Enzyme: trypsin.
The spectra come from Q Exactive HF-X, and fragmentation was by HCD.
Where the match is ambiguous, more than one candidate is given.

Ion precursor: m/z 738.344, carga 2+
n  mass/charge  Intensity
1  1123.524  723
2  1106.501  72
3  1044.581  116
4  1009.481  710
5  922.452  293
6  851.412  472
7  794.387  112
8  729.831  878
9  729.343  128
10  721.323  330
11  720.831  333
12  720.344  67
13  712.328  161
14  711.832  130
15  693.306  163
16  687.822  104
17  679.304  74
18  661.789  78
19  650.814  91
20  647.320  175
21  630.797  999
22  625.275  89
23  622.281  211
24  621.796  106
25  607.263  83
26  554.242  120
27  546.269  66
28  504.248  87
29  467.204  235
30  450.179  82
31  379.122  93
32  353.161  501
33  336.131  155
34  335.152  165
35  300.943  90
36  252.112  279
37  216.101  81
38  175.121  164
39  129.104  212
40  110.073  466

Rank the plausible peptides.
{"TNHNSAGFTNQER": "secure"}

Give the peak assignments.
630.80 is y11²⁺, 729.83 is prec-NH3²⁺, 1123.52 is y10, 1009.48 is y9, 353.16 is b3, 851.41 is y7, 110.07 is Imm-H, 922.45 is y8, 252.11 is NH internal, 467.20 is b4, 622.28 is y11-NH3²⁺, 647.32 is y5, 335.15 is b3-H2O, 175.12 is y1, 336.13 is b3-NH3, 729.34 is prec-H2O²⁺, 554.24 is b5, 794.39 is y6, 621.80 is y11-H2O²⁺, 687.82 is y12²⁺, 625.28 is b6, 607.26 is b6-H2O, 450.18 is b4-NH3, 216.10 is b2, 679.30 is y12-NH3²⁺, 1106.50 is y10-NH3, 546.27 is y4

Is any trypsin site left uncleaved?
No.

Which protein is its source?
Exodeoxyribonuclease III (xth, A0AB35G034, Leuconostoc gelidum), residues 179 to 191 (not unique: other genes encoding it, 1).

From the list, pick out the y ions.
y1, y4, y5, y6, y7, y8, y9, y10, y11 and y12.